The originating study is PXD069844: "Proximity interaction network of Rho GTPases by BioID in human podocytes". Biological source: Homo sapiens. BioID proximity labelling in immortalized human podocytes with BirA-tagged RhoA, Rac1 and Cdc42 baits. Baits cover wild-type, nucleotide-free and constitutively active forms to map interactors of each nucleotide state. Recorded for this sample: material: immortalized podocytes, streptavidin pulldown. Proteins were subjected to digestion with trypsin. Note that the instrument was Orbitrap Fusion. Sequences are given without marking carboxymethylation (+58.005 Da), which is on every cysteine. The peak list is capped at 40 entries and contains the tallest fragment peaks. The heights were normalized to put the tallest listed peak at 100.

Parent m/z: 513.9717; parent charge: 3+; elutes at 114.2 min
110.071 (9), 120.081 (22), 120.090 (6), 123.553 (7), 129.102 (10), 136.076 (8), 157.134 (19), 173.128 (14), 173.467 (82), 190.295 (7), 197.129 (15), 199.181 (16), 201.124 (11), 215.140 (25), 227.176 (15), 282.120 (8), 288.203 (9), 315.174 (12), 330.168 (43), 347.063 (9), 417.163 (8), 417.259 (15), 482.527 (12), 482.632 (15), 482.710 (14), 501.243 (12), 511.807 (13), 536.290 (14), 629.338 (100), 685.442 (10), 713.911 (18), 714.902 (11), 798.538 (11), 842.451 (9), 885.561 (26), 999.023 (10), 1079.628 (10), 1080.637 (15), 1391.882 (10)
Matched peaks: 288.203: y2 | 685.442: y6 | 885.561: y8 | 511.807: y9^2 | 1079.628: y10 | 713.911: y13^2 | 201.124: b2 | 173.128: a2 | 282.120: GHS internal | 110.071: H immonium | 120.081: F immonium
Peptide matches:
  ISFIGHSLGNLIIR: 70%
  ISFIGHSLGNIIIR: 25%
Leucine and isoleucine cannot be told apart here.
Neutral mass: 1538.893 Da